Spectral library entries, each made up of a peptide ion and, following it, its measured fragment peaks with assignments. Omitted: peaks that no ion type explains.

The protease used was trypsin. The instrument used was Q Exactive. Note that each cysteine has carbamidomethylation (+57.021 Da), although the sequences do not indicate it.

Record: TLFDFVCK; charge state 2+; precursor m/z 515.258
120.081	430	imm(F)
129.102	304	y1-H2O
147.113	75	y1
187.144	999	a2
215.139	190	b2
263.104	51	internal FD
307.143	333	y2
410.170	82	internal FDF
553.278	82	y4
668.302	91	y5
815.372	257	y6
Conf.: 0.99

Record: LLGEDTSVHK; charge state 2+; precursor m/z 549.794
102.056	20	imm(E)
110.071	113	imm(H)
129.103	99	y1-H2O
130.086	58	y1-NH3
147.113	64	y1
159.077	31	internal GE-CO
171.111	53	internal LG
187.072	17	internal GE
199.180	882	a2
227.175	204	b2
266.162	151	y2-H2O
284.171	313	y2
383.242	28	y3
399.198	17	y7-H2O 2+
436.712	74	y8 2+
470.272	28	y4
493.252	89	y9 2+
571.320	125	y5
686.347	147	y6
815.394	82	y7
854.398	113	y8-H2O
872.410	999	y8
967.479	19	y9-H2O
985.496	172	y9
Conf.: 0.99

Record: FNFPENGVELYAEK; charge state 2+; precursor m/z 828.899
120.081	664	imm(F)
136.076	36	imm(Y)
199.109	56	internal PE-CO
227.103	139	internal PE
234.124	164	a2
245.093	162	b2-NH3
262.119	999	b2
347.193	65	y3
409.186	41	b3
510.255	137	y4
623.342	62	y5
624.811	78	y11 2+
752.379	120	y6
908.471	67	y8
1022.516	168	y9
1151.554	64	y10
1248.610	391	y11
Conf.: 0.99

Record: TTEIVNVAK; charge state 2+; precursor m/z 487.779
102.055	133	imm(E)
129.102	899	y1-H2O
130.086	999	y1-NH3
147.113	721	y1
185.092	577	b2-H2O
200.140	641	y2-H2O
203.102	450	b2
218.150	143	y2
313.185	128	internal VNV
314.135	263	b3-H2O
317.218	117	y3
327.202	104	internal IVN
431.259	300	y4
530.326	321	y5
643.413	458	y6
772.456	415	y7
Conf.: 0.99